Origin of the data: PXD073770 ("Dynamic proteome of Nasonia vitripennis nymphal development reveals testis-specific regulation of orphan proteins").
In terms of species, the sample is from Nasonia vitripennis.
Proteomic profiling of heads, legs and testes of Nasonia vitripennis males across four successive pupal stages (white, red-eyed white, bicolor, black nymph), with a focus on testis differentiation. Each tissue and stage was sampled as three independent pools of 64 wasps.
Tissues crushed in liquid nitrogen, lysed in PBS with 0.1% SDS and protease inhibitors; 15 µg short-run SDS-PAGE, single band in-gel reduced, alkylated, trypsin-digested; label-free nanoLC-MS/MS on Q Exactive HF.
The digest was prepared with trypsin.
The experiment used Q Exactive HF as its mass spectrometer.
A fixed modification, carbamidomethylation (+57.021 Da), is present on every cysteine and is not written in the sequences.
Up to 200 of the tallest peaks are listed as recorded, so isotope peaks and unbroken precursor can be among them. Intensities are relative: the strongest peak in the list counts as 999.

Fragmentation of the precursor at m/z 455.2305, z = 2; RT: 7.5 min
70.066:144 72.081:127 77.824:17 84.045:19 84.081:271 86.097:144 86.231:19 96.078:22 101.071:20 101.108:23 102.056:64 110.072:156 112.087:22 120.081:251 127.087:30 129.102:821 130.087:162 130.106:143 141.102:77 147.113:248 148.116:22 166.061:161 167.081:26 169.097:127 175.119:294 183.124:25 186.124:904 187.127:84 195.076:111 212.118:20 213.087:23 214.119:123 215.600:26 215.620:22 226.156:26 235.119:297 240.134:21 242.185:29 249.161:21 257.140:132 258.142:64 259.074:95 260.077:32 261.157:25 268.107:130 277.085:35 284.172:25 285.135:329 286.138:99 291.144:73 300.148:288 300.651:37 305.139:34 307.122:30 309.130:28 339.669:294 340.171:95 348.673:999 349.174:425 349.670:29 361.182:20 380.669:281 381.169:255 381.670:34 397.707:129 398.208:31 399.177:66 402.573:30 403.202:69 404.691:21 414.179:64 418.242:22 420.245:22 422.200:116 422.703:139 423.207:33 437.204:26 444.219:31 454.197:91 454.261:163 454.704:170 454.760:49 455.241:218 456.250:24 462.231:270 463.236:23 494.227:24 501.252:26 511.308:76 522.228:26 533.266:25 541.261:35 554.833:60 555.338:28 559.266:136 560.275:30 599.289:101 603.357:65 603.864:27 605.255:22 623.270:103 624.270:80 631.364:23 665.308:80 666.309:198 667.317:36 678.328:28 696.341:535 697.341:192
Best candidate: NVPHTADR
Chance of being right: 0.98
Molecular formula: C37H60N14O13 | Mass error: +0.0 ppm | Share of listed intensity explained: 44% | Bonds covered: 5 of 7 | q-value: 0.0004
Ions assigned:
m/z 175.119: y1
m/z 361.182: y3
m/z 462.231: y4
m/z 599.289: y5
m/z 300.148: y5++
m/z 696.341: y6
m/z 348.673: y6++
m/z 214.119: b2
m/z 444.219: y4-H2O
m/z 291.144: y5-H2O++
m/z 678.328: y6-H2O
m/z 339.669: y6-H2O++
m/z 186.124: a2
m/z 235.119: int(PH)
m/z 522.228: int(PHTAD)
m/z 70.066: P immonium
m/z 72.081: V immonium
m/z 110.072: H immonium
m/z 112.087: R-NH3 immonium
m/z 187.127: a2 M+1
m/z 300.651: y5++ M+1
m/z 340.171: y6-H2O++ M+1
m/z 349.174: y6++ M+1
m/z 463.236: y4 M+1
m/z 697.341: y6 M+1